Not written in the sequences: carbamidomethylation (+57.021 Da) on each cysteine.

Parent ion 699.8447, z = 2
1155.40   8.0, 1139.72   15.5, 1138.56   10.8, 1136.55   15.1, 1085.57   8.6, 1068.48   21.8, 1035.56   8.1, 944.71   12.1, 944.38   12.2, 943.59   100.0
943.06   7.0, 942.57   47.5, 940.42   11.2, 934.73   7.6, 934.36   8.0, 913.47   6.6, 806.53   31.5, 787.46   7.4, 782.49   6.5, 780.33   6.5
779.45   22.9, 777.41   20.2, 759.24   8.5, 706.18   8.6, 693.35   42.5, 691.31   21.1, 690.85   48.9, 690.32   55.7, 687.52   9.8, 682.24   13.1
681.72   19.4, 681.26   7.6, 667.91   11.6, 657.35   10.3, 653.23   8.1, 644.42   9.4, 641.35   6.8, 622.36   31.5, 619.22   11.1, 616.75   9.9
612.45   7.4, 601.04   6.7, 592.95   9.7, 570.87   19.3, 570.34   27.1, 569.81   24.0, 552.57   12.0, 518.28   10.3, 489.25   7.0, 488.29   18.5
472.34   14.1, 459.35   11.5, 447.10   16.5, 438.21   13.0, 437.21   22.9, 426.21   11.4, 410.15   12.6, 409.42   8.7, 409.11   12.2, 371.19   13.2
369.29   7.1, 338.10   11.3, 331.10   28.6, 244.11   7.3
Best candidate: DFTTQLAYQSPK (99%)
Formula: C63H95N15O21
Monoisotopic mass: 1397.6827 Da
Bonds covered: 9 of 11
From protein: EF-hand domain-containing protein (AB1Y20_016585, A0AB34IBS7)
Protein positions: 121-132
Residues the ladder does not order: D1-F2, P11-K12
Assignments:
1155.40   8.0 [b10], 1139.72   15.5 [none], 1138.56   10.8 [b10-NH3], 1136.55   15.1 [y10], 1085.57   8.6 [none], 1068.48   21.8 [b9], 1035.56   8.1 [y9], 944.71   12.1 [none], 944.38   12.2 [none], 943.59   100.0 [none]
943.06   7.0 [none], 942.57   47.5 [none], 940.42   11.2 [b8], 934.73   7.6 [none], 934.36   8.0 [y8], 913.47   6.6 [none], 806.53   31.5 [y7], 787.46   7.4 [none], 782.49   6.5 [none], 780.33   6.5 [none]
779.45   22.9 [none], 777.41   20.2 [b7], 759.24   8.5 [none], 706.18   8.6 [none], 693.35   42.5 [y6], 691.31   21.1 [none], 690.85   48.9 [p-H2O²⁺], 690.32   55.7 [none], 687.52   9.8 [none], 682.24   13.1 [none]
681.72   19.4 [none], 681.26   7.6 [none], 667.91   11.6 [none], 657.35   10.3 [none], 653.23   8.1 [none], 644.42   9.4 [none], 641.35   6.8 [none], 622.36   31.5 [y5], 619.22   11.1 [none], 616.75   9.9 [none]
612.45   7.4 [none], 601.04   6.7 [none], 592.95   9.7 [none], 570.87   19.3 [none], 570.34   27.1 [none], 569.81   24.0 [none], 552.57   12.0 [none], 518.28   10.3 [y9²⁺], 489.25   7.0 [none], 488.29   18.5 [none]
472.34   14.1 [none], 459.35   11.5 [y4], 447.10   16.5 [b4-H2O], 438.21   13.0 [none], 437.21   22.9 [a4], 426.21   11.4 [none], 410.15   12.6 [none], 409.42   8.7 [none], 409.11   12.2 [none], 371.19   13.2 [none]
369.29   7.1 [none], 338.10   11.3 [none], 331.10   28.6 [y3], 244.11   7.3 [y2]

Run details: The sample was sourced from Prymnesium parvum. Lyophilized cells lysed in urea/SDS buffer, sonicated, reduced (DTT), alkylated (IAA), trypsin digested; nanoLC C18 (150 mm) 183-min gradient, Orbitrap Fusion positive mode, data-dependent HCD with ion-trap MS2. The sample: strain: 12B1; material: lyophilized cell pellet; extract: tryptic peptides (urea/SDS lysate). Digestion of the proteins employed trypsin. Which instrument and fragmentation? Orbitrap Fusion and CID. Low-resolution MS/MS; allow 0.5 m/z on fragment masses.